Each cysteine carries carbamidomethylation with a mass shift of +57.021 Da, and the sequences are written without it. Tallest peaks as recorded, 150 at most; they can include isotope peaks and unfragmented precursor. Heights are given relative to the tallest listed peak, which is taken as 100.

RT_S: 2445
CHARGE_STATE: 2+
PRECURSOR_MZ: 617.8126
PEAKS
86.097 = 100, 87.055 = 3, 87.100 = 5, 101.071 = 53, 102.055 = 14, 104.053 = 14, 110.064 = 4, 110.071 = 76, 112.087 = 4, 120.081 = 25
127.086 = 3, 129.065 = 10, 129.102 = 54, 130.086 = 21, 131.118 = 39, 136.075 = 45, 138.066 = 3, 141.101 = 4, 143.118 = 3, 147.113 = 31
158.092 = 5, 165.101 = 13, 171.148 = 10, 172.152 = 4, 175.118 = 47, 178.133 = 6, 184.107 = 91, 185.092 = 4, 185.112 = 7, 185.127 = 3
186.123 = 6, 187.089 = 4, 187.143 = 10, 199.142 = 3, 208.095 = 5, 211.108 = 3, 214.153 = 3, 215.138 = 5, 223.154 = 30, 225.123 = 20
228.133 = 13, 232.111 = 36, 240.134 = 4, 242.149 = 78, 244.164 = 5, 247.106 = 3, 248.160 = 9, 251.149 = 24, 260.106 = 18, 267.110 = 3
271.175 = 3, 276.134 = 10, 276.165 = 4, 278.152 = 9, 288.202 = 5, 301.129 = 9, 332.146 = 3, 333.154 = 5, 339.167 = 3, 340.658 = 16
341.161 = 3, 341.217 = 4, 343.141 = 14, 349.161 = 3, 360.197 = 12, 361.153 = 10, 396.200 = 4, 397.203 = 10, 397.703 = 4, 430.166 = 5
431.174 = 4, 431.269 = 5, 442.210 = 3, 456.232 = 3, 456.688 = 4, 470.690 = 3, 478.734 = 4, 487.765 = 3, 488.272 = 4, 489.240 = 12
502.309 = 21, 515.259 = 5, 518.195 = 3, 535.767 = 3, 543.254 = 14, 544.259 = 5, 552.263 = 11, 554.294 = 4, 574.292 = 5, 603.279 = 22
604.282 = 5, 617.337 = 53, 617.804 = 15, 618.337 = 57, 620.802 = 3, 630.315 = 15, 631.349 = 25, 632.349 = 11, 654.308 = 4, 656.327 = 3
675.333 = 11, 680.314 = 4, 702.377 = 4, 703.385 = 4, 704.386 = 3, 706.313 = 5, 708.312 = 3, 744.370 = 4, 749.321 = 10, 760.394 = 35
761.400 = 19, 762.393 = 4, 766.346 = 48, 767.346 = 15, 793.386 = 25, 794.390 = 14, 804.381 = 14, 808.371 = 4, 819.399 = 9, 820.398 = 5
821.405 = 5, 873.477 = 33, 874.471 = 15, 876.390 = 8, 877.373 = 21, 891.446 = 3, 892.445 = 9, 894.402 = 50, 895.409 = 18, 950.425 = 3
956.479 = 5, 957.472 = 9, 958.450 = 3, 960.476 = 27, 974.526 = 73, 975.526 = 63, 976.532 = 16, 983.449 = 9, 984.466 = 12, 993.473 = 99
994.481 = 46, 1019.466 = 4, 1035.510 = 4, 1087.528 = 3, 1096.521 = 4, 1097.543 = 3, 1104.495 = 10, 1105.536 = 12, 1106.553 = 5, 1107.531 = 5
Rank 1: LQVQYNEANR (prob. 99%)
Mods: none; Formula: C52H83N17O18; Theoretical neutral mass: 1233.6102 Da; Mass error: +0.4 ppm; Cleavages seen: 7 of 9; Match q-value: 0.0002; Order not fixed by the main ion series: L1-Q2, A8-N9
Marked peaks: immonium L/I = 86.097, immonium N = 87.055, immonium L/I M+1 = 87.100, immonium Q = 101.071, immonium E = 102.055, immonium R-NH3 = 112.087, immonium Y = 136.075, y1-NH3 = 158.092, y1 = 175.118, a2 = 214.153, b2-NH3 = 225.123, b2 = 242.149, b3 = 341.217, y3 = 360.197, y4 = 489.240, y9-H2O²⁺ = 552.263, y5 = 603.279, y5 M+1 = 604.282, y6-NH3 = 749.321, y6 = 766.346, y6 M+1 = 767.346, y7-H2O = 876.390, y7-NH3 = 877.373, y7 = 894.402, y7 M+1 = 895.409, y8 = 993.473, y8 M+1 = 994.481, y9-NH3 = 1104.495

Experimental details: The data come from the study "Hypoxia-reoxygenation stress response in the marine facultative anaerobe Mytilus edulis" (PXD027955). organism=Mytilus edulis. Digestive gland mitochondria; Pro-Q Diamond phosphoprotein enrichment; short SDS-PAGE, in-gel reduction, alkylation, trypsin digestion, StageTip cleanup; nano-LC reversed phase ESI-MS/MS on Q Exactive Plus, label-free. Sample details: material: digestive gland mitochondria; extract: phosphoprotein enrichment; treatment: hypoxia-reoxygenation (10 min anoxia, 15 min reoxygenation). Proteins were cut into peptides with trypsin.